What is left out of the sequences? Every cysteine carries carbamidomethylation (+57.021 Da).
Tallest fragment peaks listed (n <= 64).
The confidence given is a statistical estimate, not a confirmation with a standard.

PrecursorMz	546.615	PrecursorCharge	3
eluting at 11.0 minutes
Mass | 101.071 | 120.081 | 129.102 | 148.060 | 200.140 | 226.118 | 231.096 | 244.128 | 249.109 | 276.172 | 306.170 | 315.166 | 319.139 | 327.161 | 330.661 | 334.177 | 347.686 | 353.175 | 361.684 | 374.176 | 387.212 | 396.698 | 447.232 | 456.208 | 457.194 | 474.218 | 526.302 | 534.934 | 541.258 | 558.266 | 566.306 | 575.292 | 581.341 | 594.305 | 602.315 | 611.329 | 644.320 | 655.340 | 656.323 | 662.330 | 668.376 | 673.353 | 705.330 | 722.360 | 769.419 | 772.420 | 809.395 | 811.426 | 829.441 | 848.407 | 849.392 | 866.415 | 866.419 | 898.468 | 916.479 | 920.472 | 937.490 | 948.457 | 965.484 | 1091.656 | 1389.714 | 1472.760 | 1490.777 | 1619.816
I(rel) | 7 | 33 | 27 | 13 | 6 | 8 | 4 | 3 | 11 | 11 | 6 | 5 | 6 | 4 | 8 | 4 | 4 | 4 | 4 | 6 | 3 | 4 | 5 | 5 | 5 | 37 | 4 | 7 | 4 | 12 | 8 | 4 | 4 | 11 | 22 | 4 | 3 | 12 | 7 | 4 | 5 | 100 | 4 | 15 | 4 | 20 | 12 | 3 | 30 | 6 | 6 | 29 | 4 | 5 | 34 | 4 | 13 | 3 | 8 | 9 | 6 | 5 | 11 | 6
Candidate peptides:
1. FKNGFQSGVAKPQTE - 0.95
Chemical formula: C73H112N20O23; Theoretical neutral mass: 1636.8209 Da; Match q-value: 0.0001; Order not fixed by the main ion series: F1-K2, N3-G4, P12-Q13
Peak identities: 673.353 [y6]; 474.218 [y4]; 916.479 [y9]; 120.081 [immonium F]; 829.441 [y8]; 866.415 [b8]; 602.315 [y5]; 772.420 [y7]; 722.360 [b6]; 148.060 [y1]; 937.490 [a9]; 809.395 [b7]; 655.340 [y6-H2O]; 249.109 [y2]; 276.172 [b2]; 594.305 [b5]; 1490.777 [b14]; 965.484 [b9]; 226.118 [internal-PQ]; 566.306 [a5]; 101.071 [immonium Q]; 656.323 [y6-NH3]; 1389.714 [b13]; 849.392 [b8-NH3]; 200.140 [internal-AK]; 319.139 [internal-NGF]; 848.407 [b8-H2O]; 898.468 [y9-H2O]; 457.194 [y4-NH3]; 1472.760 [b14-H2O]; 447.232 [b4]; 456.208 [y4-H2O]; 315.166 [internal-SGVA]; 361.684 [b6++]; 353.175 [b6-NH3++]; 705.330 [b6-NH3]; 231.096 [y2-H2O]; 948.457 [b9-NH3]; 244.128 [internal-SGV]; 811.426 [y8-H2O]

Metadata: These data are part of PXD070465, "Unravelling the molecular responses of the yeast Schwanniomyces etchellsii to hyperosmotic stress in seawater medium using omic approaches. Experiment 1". Schwanniomyces etchellsii was grown in freshwater-based (YPD) or seawater-based (SW-YPD) medium and sampled at different growth stages. Proteomes were compared to find molecular features behind its halotolerance. Experimental condition: organism: Schwanniomyces etchellsii; strain: CECT 11406; material: yeast cells. Digestion enzyme: trypsin. These spectra were measured on TripleTOF 6600+.